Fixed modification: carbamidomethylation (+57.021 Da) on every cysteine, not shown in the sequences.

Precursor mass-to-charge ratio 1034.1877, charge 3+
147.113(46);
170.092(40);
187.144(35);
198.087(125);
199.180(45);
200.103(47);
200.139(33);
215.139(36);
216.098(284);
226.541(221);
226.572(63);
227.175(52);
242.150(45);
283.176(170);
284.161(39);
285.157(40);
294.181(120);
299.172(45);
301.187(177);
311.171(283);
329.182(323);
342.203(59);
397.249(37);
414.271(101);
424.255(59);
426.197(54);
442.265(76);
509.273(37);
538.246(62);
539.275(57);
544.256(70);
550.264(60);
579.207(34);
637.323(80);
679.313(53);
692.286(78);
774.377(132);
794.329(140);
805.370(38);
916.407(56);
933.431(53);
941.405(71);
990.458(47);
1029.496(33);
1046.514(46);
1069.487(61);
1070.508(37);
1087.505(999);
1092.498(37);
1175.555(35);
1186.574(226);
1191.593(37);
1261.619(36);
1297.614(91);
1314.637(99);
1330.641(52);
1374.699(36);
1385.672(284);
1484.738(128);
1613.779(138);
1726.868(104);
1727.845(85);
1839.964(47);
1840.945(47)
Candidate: GGTLIDYEGNIQLLEVAQVPSEHVEDFK
Conf.: high, 99%
Modifications: none
Theoretical neutral mass: 3099.5401 Da
Error: +0.4 ppm
Cleavages seen: 17 of 27
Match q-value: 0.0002
Neutral mass: 3099.541 Da
Order not fixed by the main ion series: G1-T3, D6-Q12, S21-E22, E25-D26
Fragment annotation:
147.113(46) "y1";
170.092(40) "?";
187.144(35) "internal TL-CO";
198.087(125) "b3-H2O";
199.180(45) "internal LI-CO";
200.103(47) "internal AQ";
200.139(33) "?";
215.139(36) "internal TL";
216.098(284) "b3";
226.541(221) "?";
226.572(63) "?";
227.175(52) "internal LI";
242.150(45) "internal IQ";
283.176(170) "?";
284.161(39) "internal VPS";
285.157(40) "internal GNI";
294.181(120) "y2";
299.172(45) "internal VAQ";
301.187(177) "a4";
311.171(283) "b4-H2O";
329.182(323) "b4";
342.203(59) "internal LID";
397.249(37) "?";
414.271(101) "a5";
424.255(59) "b5-H2O";
426.197(54) "?";
442.265(76) "b5";
509.273(37) "?";
538.246(62) "y4";
539.275(57) "?";
544.256(70) "y9++";
550.264(60) "internal PSEHV";
579.207(34) "?";
637.323(80) "y5";
679.313(53) "?";
692.286(78) "?";
774.377(132) "y6";
794.329(140) "?";
805.370(38) "?";
916.407(56) "?";
933.431(53) "?";
941.405(71) "?";
990.458(47) "y8";
1029.496(33) "?";
1046.514(46) "?";
1069.487(61) "y9-H2O";
1070.508(37) "?";
1087.505(999) "y9";
1092.498(37) "?";
1175.555(35) "?";
1186.574(226) "y10";
1191.593(37) "?";
1261.619(36) "b12";
1297.614(91) "y11-NH3";
1314.637(99) "y11";
1330.641(52) "?";
1374.699(36) "b13";
1385.672(284) "y12";
1484.738(128) "y13";
1613.779(138) "y14";
1726.868(104) "y15";
1727.845(85) "?";
1839.964(47) "y16";
1840.945(47) "?"

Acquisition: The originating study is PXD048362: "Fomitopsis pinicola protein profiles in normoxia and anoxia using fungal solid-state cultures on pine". The sample analysed here came from Fomitopsis pinicola. Proteins were digested with trypsin. Instrument = Orbitrap Exploris 480.